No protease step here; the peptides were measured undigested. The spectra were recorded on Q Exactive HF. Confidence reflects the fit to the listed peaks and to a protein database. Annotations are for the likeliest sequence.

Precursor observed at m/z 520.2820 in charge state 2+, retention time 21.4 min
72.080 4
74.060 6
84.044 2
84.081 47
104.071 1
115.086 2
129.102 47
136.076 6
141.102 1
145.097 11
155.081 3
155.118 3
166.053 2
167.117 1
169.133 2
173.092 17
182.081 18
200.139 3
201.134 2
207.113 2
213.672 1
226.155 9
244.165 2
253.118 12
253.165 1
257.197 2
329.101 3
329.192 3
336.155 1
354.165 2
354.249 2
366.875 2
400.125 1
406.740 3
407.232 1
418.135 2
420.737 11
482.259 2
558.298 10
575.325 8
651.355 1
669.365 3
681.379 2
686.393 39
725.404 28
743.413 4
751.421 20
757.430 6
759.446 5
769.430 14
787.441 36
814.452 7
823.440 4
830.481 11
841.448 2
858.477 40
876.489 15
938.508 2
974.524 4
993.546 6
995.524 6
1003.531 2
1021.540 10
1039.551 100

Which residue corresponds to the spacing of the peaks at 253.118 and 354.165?
With a residue mass of 101.048, threonine (T) matches the gap of 101.047.

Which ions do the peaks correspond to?
182.08 → y1
253.12 → y2
354.17 → y3
482.26 → y4
938.51 → y8
173.09 → b2
329.19 → b3
558.30 → b5
686.39 → b6
787.44 → b7
858.48 → b8
336.16 → y3-H2O
155.08 → b2-H2O
207.11 → b4-NH3²⁺
669.37 → b6-NH3
769.43 → b7-H2O
841.45 → b8-NH3
420.74 → b8-H2O²⁺
74.06 → a1
145.10 → a2
759.45 → a7
830.48 → a8
1039.55 → prec
84.04 → Q-NH3 immonium
84.08 → K-NH3 immonium
136.08 → Y immonium

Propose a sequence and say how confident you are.
1. TARTQKTAY	very high